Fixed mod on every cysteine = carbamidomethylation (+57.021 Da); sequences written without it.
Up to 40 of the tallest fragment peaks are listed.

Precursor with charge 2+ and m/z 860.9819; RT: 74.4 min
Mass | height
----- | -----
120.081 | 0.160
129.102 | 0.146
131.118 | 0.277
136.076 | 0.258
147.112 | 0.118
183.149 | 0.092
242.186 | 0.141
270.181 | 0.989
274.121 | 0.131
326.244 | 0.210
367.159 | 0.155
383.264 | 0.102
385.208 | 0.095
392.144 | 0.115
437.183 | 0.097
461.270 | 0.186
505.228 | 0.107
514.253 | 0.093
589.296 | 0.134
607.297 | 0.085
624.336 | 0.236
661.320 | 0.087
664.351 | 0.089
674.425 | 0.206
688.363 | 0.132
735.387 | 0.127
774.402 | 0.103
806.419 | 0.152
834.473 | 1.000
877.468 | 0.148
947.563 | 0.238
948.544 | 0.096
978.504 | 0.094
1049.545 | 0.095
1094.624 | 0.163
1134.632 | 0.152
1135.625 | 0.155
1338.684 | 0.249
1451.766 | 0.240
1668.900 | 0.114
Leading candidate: IK[Formyl]LDEFLPIYSQVK (85%)
Modified residues: formylation on K2
Chemical formula: C82H129N17O23
Explained intensity: 66%
Measured neutral mass: 1719.949 Da
Order taken from the database: I1-K2, D4-E5, P8-I9, S11-V13
Fragment annotation: 120.081 is imm(F), 129.102 is y1-H2O, 136.076 is imm(Y), 147.112 is y1, 242.186 is a2, 270.181 is b2, 383.264 is b3, 385.208 is internal-K[Formyl]LD, 392.144 is internal-DEF, 461.270 is y4, 505.228 is internal-LDEF, 514.253 is internal-K[Formyl]LDE, 589.296 is internal-PIYSQ, 624.336 is y5, 688.363 is internal-PIYSQV, 774.402 is b6, 834.473 is y7, 947.563 is y8, 1094.624 is y9, 1338.684 is y11, 1451.766 is y12

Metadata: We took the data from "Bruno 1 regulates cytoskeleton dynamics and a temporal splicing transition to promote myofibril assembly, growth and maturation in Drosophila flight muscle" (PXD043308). Biological source: Drosophila melanogaster. Proteolysis: trypsin. The peptide ions were fragmented by HCD; the mass spectrometer was Q Exactive HF.